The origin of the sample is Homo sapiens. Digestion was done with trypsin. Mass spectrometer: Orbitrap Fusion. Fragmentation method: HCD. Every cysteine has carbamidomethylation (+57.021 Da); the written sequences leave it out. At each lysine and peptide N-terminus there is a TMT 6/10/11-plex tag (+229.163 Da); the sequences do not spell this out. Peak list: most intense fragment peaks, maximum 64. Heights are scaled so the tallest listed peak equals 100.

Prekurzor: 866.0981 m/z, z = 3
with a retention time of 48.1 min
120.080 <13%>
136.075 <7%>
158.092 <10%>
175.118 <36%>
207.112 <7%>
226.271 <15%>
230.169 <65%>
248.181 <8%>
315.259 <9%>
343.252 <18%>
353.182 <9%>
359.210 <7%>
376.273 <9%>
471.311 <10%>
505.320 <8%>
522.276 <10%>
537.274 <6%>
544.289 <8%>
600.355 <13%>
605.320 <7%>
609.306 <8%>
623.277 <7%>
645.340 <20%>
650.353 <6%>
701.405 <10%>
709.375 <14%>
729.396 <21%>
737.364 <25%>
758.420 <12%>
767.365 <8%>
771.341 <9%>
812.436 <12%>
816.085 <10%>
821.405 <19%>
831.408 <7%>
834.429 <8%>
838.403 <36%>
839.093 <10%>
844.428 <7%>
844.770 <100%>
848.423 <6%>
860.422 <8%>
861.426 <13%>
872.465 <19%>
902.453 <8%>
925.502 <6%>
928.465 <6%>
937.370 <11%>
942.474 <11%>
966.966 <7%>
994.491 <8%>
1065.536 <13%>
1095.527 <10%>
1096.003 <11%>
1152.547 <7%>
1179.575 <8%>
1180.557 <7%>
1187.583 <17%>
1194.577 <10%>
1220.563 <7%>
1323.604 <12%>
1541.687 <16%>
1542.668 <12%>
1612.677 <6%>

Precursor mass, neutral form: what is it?
Applying (m/z − 1.00728) × 3 yields 2595.272 Da.

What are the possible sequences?
LQEEM(+15.99)LQREEAENTLQSFR, probability 0.99

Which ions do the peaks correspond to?
  120.080 F immonium
  158.092 y(1)-NH3+
  175.118 y(1)+
  230.169 whole tag
  315.259 a(1)+
  343.252 b(1)+
  471.311 b(2)+
  537.274 y(4)+
  600.355 b(3)+
  650.353 y(5)+
  701.405 a(4)+
  729.396 b(4)+
  812.436 b(5)-CH4SO+
  844.770 parent-CH4SO+++
  848.423 y(7)-NH3+
  860.422 parent-NH3+++
  994.491 y(8)+
  1065.536 y(9)+
  1194.577 y(10)+
  1323.604 y(11)+

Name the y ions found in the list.
y1, y4, y5, y8, y9, y10 and y11.

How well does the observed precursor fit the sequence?
The deviation from the calculated m/z of 866.1007 is -3.0 ppm.

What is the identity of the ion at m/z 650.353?
The ion y(5)+ accounts for m/z 650.353: the last 5 residues (LQSFR), charge 1+.